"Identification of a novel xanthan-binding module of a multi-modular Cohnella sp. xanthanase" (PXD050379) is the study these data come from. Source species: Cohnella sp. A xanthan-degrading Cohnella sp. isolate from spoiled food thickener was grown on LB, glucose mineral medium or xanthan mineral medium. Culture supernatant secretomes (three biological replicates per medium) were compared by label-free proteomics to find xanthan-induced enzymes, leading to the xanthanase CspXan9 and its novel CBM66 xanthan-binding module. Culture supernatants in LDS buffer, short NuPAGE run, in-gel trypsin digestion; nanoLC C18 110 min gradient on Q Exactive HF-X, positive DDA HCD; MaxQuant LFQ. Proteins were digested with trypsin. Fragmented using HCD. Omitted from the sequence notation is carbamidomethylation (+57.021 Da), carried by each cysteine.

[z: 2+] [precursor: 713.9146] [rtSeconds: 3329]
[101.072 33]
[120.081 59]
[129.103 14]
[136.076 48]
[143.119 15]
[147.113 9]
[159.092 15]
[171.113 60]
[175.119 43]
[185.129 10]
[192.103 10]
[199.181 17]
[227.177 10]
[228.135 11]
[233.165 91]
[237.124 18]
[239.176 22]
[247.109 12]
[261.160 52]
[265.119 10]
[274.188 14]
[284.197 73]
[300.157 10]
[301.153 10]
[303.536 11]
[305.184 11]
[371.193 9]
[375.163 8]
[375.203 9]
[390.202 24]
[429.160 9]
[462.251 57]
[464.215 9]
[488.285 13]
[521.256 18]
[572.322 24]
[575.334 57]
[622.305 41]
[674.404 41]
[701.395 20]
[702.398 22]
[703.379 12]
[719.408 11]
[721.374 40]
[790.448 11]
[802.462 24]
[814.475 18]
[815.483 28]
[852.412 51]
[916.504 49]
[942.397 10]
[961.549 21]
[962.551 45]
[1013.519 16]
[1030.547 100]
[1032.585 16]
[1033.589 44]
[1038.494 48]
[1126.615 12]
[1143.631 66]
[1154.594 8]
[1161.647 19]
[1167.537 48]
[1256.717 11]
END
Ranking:
- VAILNNQVLGMVR - confident, 99%
Elemental formula: C62H111N19O17S
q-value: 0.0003
Residues the ladder does not order: V1-A2, G10-M11
Labelled peaks:
101.07 → imm(Q)
143.12 → a2
171.11 → b2
175.12 → y1
274.19 → y2
284.20 → b3
462.25 → y4
572.32 → y10 2+
575.33 → y5
674.40 → y6
802.46 → y7
916.50 → y8
1013.52 → y9-NH3
1030.55 → y9
1126.62 → y10-NH3
1143.63 → y10
1256.72 → y11
Likely co-fragmented peptide: YTQAFLNVLAER/2 at m/z 712.88, with b2 265.12, b4 464.22, y4 488.29, y6 701.40, y7 814.48, y8 961.55, y9 1032.59